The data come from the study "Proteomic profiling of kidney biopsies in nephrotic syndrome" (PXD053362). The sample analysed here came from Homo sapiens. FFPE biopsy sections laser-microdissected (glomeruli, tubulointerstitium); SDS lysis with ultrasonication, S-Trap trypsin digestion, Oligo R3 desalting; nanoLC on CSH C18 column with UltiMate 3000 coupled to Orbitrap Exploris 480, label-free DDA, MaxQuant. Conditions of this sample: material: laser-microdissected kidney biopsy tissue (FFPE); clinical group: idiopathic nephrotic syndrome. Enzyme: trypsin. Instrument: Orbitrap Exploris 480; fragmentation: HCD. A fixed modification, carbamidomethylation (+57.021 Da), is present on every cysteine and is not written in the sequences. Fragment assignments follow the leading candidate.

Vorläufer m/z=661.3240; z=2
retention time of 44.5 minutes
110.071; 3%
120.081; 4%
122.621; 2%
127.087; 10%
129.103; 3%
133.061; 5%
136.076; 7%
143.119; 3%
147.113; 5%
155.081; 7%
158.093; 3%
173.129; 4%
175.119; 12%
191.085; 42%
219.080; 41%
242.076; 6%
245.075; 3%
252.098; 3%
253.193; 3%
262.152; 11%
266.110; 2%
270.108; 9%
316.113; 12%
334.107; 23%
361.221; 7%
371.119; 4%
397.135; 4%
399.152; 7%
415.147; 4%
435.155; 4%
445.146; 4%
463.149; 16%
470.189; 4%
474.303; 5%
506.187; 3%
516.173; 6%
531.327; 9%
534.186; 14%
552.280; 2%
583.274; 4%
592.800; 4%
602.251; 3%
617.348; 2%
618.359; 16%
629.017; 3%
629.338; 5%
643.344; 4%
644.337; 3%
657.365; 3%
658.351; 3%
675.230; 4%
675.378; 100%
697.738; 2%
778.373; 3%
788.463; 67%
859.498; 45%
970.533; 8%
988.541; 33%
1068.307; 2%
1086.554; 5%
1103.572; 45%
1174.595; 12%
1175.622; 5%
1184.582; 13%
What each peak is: 175.12 -> y1 +R | 262.15 -> y2 +S | 361.22 -> y3 +V | 474.30 -> y4 +L | 531.33 -> y5 +G | 618.36 -> y6 +S | 675.38 -> y7 +G | 788.46 -> y8 +L | 859.50 -> y9 +A | 988.54 -> y10 +E | 1103.57 -> y11 +D | 1174.60 -> y12 +A | 219.08 -> b2 +M[Oxidation]A | 334.11 -> b3 +D | 463.15 -> b4 +E | 534.19 -> b5 +A | 158.09 -> y1-NH3 | 657.37 -> y7-H2O | 658.35 -> y7-NH3 | 970.53 -> y10-H2O | 1086.55 -> y11-NH3 | 155.08 -> b2-CH4SO | 270.11 -> b3-CH4SO | 399.15 -> b4-CH4SO | 470.19 -> b5-CH4SO | 516.17 -> b5-H2O | 583.27 -> b6-CH4SO | 191.09 -> a2 | 435.16 -> a4 | 245.08 -> int DE | 316.11 -> int ADE
Possible sequences: {"M[Oxidation]ADEALGSGLVSR": "99%"}
Modifications: oxidation on M1
Elemental formula: C53H92N16O21S
Theoretical neutral mass: 1320.6344 Da
Precursor error: -0.7 ppm
Matched intensity: 81%
Protein match: Delta(3,5)-Delta(2,4)-dienoyl-CoA isomerase, mitochondrial (ECH1, Q13011)
Protein positions: 233-245
Measured neutral mass: 1320.633 Da
Stretches of unproven order: none